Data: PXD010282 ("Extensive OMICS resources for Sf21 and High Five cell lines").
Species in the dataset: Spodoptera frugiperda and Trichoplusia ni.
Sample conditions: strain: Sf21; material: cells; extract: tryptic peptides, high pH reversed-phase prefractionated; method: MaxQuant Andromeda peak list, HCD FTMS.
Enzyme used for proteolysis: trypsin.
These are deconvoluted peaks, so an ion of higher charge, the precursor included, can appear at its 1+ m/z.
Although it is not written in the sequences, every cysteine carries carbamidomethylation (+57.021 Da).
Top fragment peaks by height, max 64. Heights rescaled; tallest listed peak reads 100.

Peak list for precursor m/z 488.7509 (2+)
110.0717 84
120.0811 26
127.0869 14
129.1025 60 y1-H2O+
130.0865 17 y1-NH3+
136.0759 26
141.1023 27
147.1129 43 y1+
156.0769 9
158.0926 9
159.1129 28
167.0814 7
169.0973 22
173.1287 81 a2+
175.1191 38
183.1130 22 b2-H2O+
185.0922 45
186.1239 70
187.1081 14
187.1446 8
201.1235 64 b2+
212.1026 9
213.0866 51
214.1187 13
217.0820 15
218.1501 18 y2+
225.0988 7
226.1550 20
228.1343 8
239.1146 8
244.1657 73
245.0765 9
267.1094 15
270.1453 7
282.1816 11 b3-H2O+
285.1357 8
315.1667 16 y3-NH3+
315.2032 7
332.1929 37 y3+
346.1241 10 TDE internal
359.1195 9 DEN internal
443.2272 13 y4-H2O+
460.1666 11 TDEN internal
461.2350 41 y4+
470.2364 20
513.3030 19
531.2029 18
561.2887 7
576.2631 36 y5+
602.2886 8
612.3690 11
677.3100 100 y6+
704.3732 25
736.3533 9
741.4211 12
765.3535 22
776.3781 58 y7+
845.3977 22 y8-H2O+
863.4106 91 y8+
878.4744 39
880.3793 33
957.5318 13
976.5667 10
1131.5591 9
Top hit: ISVTDENAK - 0.99
Elemental formula: C40H69N11O17
Cleavages seen: 8 of 8
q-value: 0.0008
Observed mass: 975.487 Da